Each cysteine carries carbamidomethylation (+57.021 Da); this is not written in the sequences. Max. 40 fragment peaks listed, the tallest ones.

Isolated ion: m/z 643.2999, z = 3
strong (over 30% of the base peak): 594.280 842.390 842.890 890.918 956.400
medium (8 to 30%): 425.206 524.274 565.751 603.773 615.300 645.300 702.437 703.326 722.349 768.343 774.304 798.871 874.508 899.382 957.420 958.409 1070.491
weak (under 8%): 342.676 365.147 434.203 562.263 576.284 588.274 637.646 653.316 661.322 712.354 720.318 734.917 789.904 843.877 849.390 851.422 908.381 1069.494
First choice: FPSNYIHLGMDEVYDK
Confidence: 0.99
Calculated mass: 1926.8822 Da | Precursor mass error: -2.2 ppm | Bonds covered: 11 of 15 | Residues the ladder does not order: N4-I6, Y14-K16
What each peak is: 425.206 -> y3, 524.274 -> y4, 653.316 -> y5, 768.343 -> y6, 899.382 -> y7, 956.400 -> y8, 1069.494 -> y9, 603.773 -> y10²⁺, 798.871 -> y13²⁺, 842.390 -> y14²⁺, 890.918 -> y15²⁺, 594.280 -> y15³⁺, 722.349 -> b6, 365.147 -> int(SNY), 842.890 -> y14²⁺ isotope

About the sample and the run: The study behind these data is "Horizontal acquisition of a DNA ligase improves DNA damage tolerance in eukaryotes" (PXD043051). Sample from Adineta vaga. The digestion used trypsin. Mass spectrometer: timsTOF Pro.